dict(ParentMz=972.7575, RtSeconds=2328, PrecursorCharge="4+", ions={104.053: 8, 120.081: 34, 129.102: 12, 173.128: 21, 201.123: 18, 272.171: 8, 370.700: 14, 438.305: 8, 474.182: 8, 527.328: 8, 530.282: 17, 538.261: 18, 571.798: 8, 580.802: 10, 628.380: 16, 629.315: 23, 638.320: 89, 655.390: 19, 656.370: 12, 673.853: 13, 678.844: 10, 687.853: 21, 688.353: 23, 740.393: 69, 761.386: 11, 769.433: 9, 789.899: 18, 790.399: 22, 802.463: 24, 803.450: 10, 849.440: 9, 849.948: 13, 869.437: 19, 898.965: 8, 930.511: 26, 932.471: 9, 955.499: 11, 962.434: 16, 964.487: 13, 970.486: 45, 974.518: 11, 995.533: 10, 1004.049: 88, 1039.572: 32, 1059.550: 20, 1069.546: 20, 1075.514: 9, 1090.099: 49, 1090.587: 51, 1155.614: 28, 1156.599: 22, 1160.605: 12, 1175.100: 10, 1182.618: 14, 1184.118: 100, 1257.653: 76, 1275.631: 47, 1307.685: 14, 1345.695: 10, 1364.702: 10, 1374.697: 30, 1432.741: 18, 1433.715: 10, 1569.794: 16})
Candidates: {"SLIGRGAFQETDVFGMTAPIVKHSYLVTEPEELPR": "99%"}
Calculated monoisotopic mass: 3886.9928 Da
Precursor mass error: +2.1 ppm
Taxon: Akkermansia muciniphila
Precursor neutral mass: 3887.001 Da
Order taken from the database: S1-L2, I3-R5, G6-A7, P19-V21, P30-L33, P34-R35
Fragment ions:
* 272.17 = y2 +PR
* 740.39 = y6
* 370.70 = y6(2+)
* 869.44 = y7 +E
* 970.49 = y8 +T
* 1069.55 = y9 +V
* 1182.62 = y10 +L
* 1345.70 = y11 +Y
* 1432.74 = y12 +S
* 1569.79 = y13 +H
* 849.44 = y14(2+) +K
* 1004.05 = y17(2+) +PIV
* 1039.57 = y18(2+) +A
* 1090.10 = y19(2+) +T
* 1155.61 = y20(2+) +M
* 1184.12 = y21(2+) +G
* 1257.65 = y22(2+) +F
* 1364.70 = y24(2+) +DV
* 201.12 = b2 +SL
* 527.33 = b5 +IGR
* 655.39 = b7 +GA
* 802.46 = b8 +F
* 930.51 = b9 +Q
* 1059.55 = b10 +E
* 530.28 = b10(2+)
* 1160.61 = b11 +T
* 580.80 = b11(2+)
* 1275.63 = b12 +D
* 638.32 = b12(2+)
* 1374.70 = b13 +V
* 687.85 = b13(2+)
* 761.39 = b14(2+) +F
* 789.90 = b15(2+) +G
* 995.53 = y17-NH3(2+)
* 1175.10 = y21-H2O(2+)
* 571.80 = b11-H2O(2+)
* 629.32 = b12-H2O(2+)
* 678.84 = b13-H2O(2+)
* 173.13 = a2
* 438.31 = int PIVK
* 474.18 = int QETD
* 104.05 = imm(M)
* 120.08 = imm(F)
* 688.35 = b13(2+)+i
* 790.40 = b15(2+)+i
* 849.95 = y14(2+)+i

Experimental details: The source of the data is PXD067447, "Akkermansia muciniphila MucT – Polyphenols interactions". In terms of species, the sample is from Akkermansia muciniphila ATCC BAA-835. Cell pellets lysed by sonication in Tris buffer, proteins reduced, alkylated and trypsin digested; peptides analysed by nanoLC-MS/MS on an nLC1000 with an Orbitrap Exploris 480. Conditions of this sample: strain: MucT (ATCC BAA-835); material: cells; medium: basal medium; treatment: vehicle control; time: 12 h. The proteins had been digested by trypsin. The fragmentation method was HCD, and the measurements were made on Orbitrap Exploris 480.